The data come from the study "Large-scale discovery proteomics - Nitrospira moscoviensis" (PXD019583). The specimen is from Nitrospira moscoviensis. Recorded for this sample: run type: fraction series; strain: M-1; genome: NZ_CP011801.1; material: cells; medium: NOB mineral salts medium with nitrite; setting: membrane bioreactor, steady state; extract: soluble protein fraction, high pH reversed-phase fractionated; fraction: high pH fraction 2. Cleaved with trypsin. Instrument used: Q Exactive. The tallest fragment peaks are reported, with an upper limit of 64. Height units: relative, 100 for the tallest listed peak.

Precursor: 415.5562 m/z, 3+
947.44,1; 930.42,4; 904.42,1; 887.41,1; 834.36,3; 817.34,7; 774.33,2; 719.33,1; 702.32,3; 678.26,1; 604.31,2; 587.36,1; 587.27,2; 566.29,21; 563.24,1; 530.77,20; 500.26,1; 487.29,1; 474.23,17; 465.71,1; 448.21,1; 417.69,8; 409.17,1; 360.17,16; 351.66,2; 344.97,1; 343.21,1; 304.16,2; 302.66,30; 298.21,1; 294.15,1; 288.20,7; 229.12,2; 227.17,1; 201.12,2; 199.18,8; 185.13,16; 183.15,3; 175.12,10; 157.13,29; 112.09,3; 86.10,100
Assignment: IAIIDDSGRER (prob. 99%)
Elemental formula: C51H89N17O19
Theoretical neutral mass: 1243.6521 Da
Error: -4.2 ppm
Explained intensity: 93%
Bonds covered: 8 of 10
Protein's organism: Nitrospira moscoviensis
Precursor neutral mass: 1243.647 Da
Stretches of unproven order: S7-R9
What each peak is:
immonium L/I: 86.10
y5²⁺: 302.66
a2: 157.13
y10²⁺: 566.29
y9²⁺: 530.77
y8²⁺: 474.23
y6²⁺: 360.17
b2: 185.13
y1: 175.12
y7²⁺: 417.69
internal II-CO: 199.18
y7-NH3: 817.34
y8-NH3: 930.42
immonium R-NH3: 112.09
y6-NH3: 702.32
y7: 834.36
internal ID-CO: 201.12
y5: 604.31
y6-NH3²⁺: 351.66
y2: 304.16
internal ID: 229.12
internal II: 227.17
y5-NH3²⁺: 294.15
y6: 719.33
y4-NH3: 500.26
y7-NH3²⁺: 409.17
y8: 947.44
y8-NH3²⁺: 465.71
b3: 298.21